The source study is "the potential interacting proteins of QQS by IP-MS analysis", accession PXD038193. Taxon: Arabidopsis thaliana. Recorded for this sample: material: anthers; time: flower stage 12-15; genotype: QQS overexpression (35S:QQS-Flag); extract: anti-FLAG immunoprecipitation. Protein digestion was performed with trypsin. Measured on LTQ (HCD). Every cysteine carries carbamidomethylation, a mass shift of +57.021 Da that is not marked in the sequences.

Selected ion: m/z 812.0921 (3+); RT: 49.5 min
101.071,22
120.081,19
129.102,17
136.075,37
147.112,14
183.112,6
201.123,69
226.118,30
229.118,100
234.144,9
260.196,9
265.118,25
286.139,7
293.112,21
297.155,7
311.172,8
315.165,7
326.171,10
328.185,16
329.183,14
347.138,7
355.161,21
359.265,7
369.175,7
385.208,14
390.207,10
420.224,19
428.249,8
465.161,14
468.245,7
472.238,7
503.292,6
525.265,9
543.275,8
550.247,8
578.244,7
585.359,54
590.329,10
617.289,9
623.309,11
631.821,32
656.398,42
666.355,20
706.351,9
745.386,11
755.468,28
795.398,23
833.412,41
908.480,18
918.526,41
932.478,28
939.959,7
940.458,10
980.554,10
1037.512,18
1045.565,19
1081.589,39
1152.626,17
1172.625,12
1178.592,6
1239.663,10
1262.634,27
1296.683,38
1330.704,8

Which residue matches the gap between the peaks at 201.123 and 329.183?
Gap of 128.060 observed, consistent with residue mass 128.059 for glutamine (Q).

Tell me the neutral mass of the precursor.
2433.254 Da, i.e. (m/z − 1.00728) × 3.

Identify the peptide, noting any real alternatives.
LSQVKPPSSFTPQEIEYLTNR [99%]

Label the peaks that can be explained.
[(390.207, "y3"), (503.292, "y4"), (666.355, "y5"), (795.398, "y6"), (908.480, "y7"), (1037.512, "y8"), (1262.634, "y10"), (631.821, "y10^2"), (939.959, "y16^2"), (745.386, "y19^3"), (201.123, "b2"), (329.183, "b3"), (428.249, "b4"), (1172.625, "b11"), (623.309, "y10-NH3^2"), (183.112, "b2-H2O"), (311.172, "b3-H2O"), (297.155, "int(SQV-H2O)"), (315.165, "int(SQV)"), (355.161, "int(PQE)"), (369.175, "int(PPSS)"), (468.245, "int(PQEI)"), (617.289, "int(PPSSFT)"), (101.071, "Imm-Q"), (120.081, "Imm-F"), (136.075, "Imm-Y"), (940.458, "y16^2 iso1")]